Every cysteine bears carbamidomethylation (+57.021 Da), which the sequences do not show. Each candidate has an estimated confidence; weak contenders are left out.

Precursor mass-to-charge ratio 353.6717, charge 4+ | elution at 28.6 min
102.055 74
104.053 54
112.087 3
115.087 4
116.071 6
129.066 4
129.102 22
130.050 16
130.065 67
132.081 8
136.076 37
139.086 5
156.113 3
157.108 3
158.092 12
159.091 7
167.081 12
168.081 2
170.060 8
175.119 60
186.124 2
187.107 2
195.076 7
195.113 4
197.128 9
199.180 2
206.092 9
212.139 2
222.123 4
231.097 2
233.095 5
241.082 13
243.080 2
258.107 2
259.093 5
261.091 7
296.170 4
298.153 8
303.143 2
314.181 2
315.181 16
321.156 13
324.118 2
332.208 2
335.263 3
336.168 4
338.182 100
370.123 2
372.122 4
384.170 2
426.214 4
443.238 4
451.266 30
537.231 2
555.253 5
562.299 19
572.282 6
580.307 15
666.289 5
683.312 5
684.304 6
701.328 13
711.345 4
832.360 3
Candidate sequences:
1. KWQEEMELYR (99%)
Mods: none | Molecular formula: C63H94N16O19S | Error: -1.8 ppm | Explained intensity: 70% | Bond coverage: 8 of 9 | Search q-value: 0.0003 | Protein match: Apolipoprotein A-I (APOA1, P02647) | Residues: 131-140 | Order taken from the database: K1-W2
Peak identities:
| m/z | ion |
|---|---|
| 338.182 | y2 |
| 102.055 | immonium E |
| 175.119 | y1 |
| 104.053 | immonium M |
| 136.076 | immonium Y |
| 451.266 | y3 |
| 562.299 | y4-H2O |
| 315.181 | b2 |
| 580.307 | y4 |
| 701.328 | b5 |
| 241.082 | internal EE-H2O |
| 321.156 | y2-NH3 |
| 158.092 | b2++ |
| 298.153 | b2-NH3 |
| 261.091 | internal EM |
| 159.091 | immonium W |
| 684.304 | b5-NH3 |
| 572.282 | b4 |
| 555.253 | b4-NH3 |
| 683.312 | b5-H2O |
| 259.093 | internal EE |
| 233.095 | internal EM-CO |
| 443.238 | b3 |
| 711.345 | y5 |
| 426.214 | b3-NH3 |
| 222.123 | b3++ |
| 157.108 | y1-H2O |
| 112.087 | immonium R-NH3 |
| 832.360 | b6 |
| 243.080 | internal EM-H2O |
| 258.107 | internal QE |
| 231.097 | internal EE-CO |

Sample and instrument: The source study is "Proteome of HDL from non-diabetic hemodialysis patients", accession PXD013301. Organism: Homo sapiens. Sample details: material: HDL from plasma; clinical group: hemodialysis, non-diabetic. Digestion: trypsin. The mass spectrometer was Q Exactive.